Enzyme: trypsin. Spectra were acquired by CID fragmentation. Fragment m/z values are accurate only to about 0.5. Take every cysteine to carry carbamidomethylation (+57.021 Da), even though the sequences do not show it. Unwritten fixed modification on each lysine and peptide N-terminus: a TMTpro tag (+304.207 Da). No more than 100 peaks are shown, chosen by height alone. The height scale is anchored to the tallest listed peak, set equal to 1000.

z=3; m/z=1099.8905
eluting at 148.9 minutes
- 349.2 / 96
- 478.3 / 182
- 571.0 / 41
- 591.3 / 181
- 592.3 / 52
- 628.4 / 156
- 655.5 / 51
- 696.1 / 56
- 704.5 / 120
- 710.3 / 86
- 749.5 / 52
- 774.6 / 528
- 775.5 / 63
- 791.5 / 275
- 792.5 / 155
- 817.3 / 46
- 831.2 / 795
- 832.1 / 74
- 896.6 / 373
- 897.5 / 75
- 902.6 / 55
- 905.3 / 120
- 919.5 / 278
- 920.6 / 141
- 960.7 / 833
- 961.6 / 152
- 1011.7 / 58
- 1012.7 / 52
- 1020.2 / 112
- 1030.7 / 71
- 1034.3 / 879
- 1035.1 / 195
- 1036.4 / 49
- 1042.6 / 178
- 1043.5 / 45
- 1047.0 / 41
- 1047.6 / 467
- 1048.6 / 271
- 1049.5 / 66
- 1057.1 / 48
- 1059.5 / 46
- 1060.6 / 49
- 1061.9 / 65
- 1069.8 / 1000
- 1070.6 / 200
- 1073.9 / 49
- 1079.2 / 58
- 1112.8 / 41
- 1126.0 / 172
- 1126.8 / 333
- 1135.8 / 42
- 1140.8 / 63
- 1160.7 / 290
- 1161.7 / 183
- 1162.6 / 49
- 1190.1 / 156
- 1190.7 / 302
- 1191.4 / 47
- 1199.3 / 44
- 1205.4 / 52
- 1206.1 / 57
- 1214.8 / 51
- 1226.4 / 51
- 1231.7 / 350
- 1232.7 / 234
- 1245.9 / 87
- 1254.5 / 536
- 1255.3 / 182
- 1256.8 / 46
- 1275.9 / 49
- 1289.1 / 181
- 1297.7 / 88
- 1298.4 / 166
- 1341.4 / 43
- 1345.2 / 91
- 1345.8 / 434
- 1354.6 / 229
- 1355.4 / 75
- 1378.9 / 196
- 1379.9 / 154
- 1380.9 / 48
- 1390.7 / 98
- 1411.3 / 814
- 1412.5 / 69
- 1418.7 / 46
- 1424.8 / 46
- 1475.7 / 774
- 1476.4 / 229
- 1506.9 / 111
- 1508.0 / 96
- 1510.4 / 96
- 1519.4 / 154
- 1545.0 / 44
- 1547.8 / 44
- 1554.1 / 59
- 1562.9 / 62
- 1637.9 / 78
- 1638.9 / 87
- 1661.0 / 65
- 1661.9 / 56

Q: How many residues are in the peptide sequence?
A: Length: 25 residues.

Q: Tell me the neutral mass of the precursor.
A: Neutral mass: 3296.650 Da; formula: (m/z − 1.00728) × 3.

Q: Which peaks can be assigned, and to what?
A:
349.2 → y3
478.3 → y4
591.3 → y5
704.5 → y6
791.5 → y7
919.5 → y8
1047.6 → y9
1160.7 → y10
1231.7 → y11
1378.9 → y12
1506.9 → y13
1637.9 → y14
1390.7 → y23^2+
655.5 → b3
1011.7 → b6
571.0 → b7^2+
628.4 → b8^2+
1418.7 → b9
710.3 → b9^2+
1547.8 → b10
774.6 → b10^2+
1661.0 → b11
831.2 → b11^2+
960.7 → b13^2+
1034.3 → b14^2+
1069.8 → b15^2+
1126.0 → b16^2+
1190.1 → b17^2+
1254.5 → b18^2+
1297.7 → b19^2+
1354.6 → b20^2+
1475.7 → b22^2+
902.6 → y8-NH3
1030.7 → y9-NH3
1214.8 → y11-NH3
1060.6 → b15-H2O^2+
1345.2 → b20-H2O^2+
896.6 → b5 or b12^2+
592.3 → y5 isotope
792.5 → y7 isotope
920.6 → y8 isotope
1048.6 → y9 isotope
1161.7 → y10 isotope
1232.7 → y11 isotope
1379.9 → y12 isotope
1508.0 → y13 isotope
1638.9 → y14 isotope
1661.9 → b11 isotope

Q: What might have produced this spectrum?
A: NVHLQDEDYEIMQFAIQQSLLESSR
Reliability: confident, 99%

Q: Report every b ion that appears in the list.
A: b3, b6, b7, b8, b9, b10, b11, b13, b14, b15, b16, b17, b18, b19, b20 and b22.

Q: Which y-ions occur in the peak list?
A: y3, y4, y5, y6, y7, y8, y9, y10, y11, y12, y13, y14 and y23.